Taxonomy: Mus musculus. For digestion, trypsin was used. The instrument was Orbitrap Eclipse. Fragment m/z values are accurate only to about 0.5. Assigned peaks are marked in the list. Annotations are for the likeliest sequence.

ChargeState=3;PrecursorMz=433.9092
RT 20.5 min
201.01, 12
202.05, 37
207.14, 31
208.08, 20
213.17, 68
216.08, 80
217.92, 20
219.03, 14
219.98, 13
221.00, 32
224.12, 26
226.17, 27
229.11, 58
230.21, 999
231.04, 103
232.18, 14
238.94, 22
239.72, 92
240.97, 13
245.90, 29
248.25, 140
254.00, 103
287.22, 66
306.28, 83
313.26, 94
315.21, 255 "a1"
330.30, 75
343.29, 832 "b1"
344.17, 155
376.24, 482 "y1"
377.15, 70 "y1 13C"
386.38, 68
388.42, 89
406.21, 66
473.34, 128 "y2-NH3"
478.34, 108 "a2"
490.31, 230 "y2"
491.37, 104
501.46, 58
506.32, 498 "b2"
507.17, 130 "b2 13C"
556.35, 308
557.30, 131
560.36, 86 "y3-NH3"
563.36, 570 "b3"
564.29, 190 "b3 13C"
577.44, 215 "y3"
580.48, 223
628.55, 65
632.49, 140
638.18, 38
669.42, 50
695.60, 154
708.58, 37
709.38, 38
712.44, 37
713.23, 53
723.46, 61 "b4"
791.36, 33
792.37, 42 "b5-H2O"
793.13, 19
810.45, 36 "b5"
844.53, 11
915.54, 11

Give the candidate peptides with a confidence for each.
(+229.16)-LYGC(+57.02)SNK(+229.16)
Assignment confidence: 99%
Could also be: n/a

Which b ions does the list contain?
b1, b2, b3, b4 and b5.